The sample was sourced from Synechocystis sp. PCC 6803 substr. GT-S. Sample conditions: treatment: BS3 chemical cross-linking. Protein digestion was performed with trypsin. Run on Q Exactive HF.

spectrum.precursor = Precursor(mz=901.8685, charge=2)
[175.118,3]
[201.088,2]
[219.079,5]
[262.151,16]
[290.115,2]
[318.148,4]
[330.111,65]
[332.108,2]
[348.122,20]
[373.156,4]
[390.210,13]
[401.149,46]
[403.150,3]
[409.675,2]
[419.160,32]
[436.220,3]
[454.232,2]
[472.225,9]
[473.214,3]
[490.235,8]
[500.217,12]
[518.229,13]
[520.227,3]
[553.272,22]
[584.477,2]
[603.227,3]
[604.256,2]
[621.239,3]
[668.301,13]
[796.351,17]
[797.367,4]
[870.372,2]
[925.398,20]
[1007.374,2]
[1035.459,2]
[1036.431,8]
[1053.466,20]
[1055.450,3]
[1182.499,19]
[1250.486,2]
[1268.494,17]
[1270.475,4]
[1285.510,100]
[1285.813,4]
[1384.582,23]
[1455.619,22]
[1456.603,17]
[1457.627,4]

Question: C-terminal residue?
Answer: Arginine, i.e. R.

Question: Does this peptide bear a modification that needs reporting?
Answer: Yes, record oxidation on M3.

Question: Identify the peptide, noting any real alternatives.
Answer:
  EAM[+15.9949]AVCEQEQDYQSR: 99%

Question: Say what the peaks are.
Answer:
mz,ion
175.118,y1
262.151,y2
390.210,y3
553.272,y4
668.301,y5
796.351,y6
925.398,y7
1053.466,y8
1182.499,y9
1285.510,y10
1384.582,y11
1455.619,y12
201.088,b2
348.122,b3
419.160,b4
518.229,b5
621.239,b6
1007.374,b9
1035.459,y8-H2O
1036.431,y8-NH3
1268.494,y10-NH3
330.111,b3-H2O
401.149,b4-H2O
454.232,b5-CH4SO
500.217,b5-H2O
603.227,b6-H2O
490.235,a5
219.079,int AM[+15.9949]
290.115,int AM[+15.9949]A
318.148,int M[+15.9949]AV

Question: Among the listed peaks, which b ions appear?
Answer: b2, b3, b4, b5, b6 and b9.

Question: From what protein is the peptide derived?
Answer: Bacterial ferritin (bfrA, P24602), residues 103 to 117.

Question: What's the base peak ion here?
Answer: The peak at m/z 1285.510 is y10: the last 10 residues (CEQEQDYQSR), charge 1+.